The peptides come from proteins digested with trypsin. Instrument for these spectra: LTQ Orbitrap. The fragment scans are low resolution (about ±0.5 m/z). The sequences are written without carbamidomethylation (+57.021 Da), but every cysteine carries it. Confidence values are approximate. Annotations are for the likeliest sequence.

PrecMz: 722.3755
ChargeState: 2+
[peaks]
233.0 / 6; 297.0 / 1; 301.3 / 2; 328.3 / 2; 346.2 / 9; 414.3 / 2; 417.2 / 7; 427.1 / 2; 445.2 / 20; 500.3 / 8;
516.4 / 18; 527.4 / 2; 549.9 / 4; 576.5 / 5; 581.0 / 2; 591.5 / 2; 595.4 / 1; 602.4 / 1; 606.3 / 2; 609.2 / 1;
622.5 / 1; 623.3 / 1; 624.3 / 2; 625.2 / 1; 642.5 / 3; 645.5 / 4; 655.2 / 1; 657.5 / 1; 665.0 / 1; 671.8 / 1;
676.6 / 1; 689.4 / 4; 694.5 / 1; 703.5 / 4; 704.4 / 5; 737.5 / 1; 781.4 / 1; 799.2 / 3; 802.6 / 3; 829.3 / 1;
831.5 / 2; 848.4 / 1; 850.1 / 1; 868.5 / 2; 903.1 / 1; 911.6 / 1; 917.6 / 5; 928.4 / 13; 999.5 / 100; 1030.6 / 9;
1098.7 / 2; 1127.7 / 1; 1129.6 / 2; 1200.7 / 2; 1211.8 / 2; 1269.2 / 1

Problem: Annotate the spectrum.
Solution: 516.4 y4 | 645.5 y5 +E | 831.5 y6 +W | 999.5 y8 +PA | 500.3 y8++ | 549.9 y9++ +V | 1211.8 y10 +L | 606.3 y10++ | 233.0 b2 +TM | 346.2 b3 +L | 445.2 b4 +V | 799.2 b7 +PAW | 928.4 b8 +E | 427.1 b4-H2O | 417.2 a4

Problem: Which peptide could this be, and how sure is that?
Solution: TMLVPAWEPPFR
Conf.: high

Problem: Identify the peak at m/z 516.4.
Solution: For m/z 516.4, the assignment is y4: the last 4 residues (PPFR), charge 1+.